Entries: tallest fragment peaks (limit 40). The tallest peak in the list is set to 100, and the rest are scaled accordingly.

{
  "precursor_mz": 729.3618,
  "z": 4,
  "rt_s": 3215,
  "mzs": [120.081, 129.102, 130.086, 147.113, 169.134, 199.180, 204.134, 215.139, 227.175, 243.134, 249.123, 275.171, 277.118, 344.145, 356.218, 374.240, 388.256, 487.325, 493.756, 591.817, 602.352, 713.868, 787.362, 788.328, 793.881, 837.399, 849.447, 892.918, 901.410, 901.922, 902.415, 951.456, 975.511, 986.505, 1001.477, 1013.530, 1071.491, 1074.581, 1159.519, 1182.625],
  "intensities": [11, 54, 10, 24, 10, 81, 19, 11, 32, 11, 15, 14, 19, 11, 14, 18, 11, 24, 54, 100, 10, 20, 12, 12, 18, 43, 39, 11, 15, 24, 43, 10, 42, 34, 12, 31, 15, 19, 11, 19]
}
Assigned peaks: no assignments
Potential peptides: unassigned
Precursor neutral mass: 2913.418 Da

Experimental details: Experimental condition: organism: Metallosphaera javensis; material: whole cells; treatment: none (host monoculture). Enzyme: trypsin. MS2 spectra: HCD, acquired on Orbitrap Exploris 480.